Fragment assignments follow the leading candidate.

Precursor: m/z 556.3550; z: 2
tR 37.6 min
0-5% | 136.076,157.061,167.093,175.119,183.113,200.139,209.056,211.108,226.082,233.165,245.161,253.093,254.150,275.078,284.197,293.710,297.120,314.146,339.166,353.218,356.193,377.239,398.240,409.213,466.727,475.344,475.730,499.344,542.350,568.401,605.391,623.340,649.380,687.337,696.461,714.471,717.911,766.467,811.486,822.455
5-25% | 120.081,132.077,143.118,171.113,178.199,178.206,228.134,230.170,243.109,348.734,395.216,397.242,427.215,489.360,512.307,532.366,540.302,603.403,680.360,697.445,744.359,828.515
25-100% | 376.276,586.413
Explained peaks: 143.118 is a2 | 171.113 is b2 | 200.139 is internal LN-CO | 228.134 is internal LN | 230.170 is intact tag | 243.109 is internal NQ | 284.197 is b3 | 356.193 is internal LNQ | 376.276 is y1 | 398.240 is b4 | 489.360 is y2 | 568.401 is y3-H2O | 586.413 is y3 | 696.461 is y4-H2O | 697.445 is y4-NH3 | 714.471 is y4 | 811.486 is y5-NH3 | 828.515 is y5
Ranking:
1. AVLNQPLK(tmt) (confidence 99%)
Modifications: a TMT 6/10/11-plex tag on K8 | Formula: C48[13C]4H91N12[15N]O13 | Calculated monoisotopic mass: 1110.6964 Da | Precursor mass error: -0.8 ppm | Source protein: SEC24 homolog D, COPII coat complex component (Sec24d, Q6NXL1) | Position in protein: 796-803

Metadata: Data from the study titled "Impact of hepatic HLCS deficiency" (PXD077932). Source organism: Mus musculus. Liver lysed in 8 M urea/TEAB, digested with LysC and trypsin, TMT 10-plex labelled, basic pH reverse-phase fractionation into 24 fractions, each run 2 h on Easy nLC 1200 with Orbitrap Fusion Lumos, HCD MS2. Recorded for this sample: run type: fraction series; material: liver; genotype: Hlcs floxed; time: 24 h fasted; tmt mix: eGFP-injected control and iCre-injected Hlcs liver knockout; fraction: 14. Digestion: trypsin. The spectra come from Orbitrap Fusion Lumos, and fragmentation was by HCD.